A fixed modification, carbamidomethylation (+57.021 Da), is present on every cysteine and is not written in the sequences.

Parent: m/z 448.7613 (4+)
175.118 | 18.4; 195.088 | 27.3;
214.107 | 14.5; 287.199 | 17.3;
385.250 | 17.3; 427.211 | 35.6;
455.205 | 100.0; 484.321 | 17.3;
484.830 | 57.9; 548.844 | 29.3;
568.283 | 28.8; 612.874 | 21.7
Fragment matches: y(1) (175.118) | b(2) (195.088) | y(3) (385.250) | b(4) (455.205) | y(8)(2+) (484.321) | y(9)(2+) (548.844) | b(5) (568.283) | y(10)(2+) (612.874)
Leading candidate: HGPYLQELSLIRPIR
Match confidence: secure, 99%
Molecular formula: C82H134N24O21 | Theoretical neutral mass: 1791.0155 Da | Matched intensity: 67% | Backbone bonds with an ion: 7 of 14 | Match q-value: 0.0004 | Protein match: Solute-binding protein family 5 domain-containing protein (THAPSDRAFT_bd938, B8LEL7) | Location: 338-352 | Precursor neutral mass: 1791.016 Da | Residues whose order the peaks leave open: H1-G2, P3-Y4, L8-R12, P13-I14

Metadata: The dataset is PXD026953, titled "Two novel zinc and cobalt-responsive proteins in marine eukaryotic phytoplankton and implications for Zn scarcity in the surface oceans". Sample conditions: organism: Thalassiosira pseudonana; strain: CCMP1335; material: whole cells; treatment: cobalt added (no zinc); time: log phase; medium: EDTA-buffered trace metal seawater medium. enzyme=trypsin. Spectra from Q Exactive.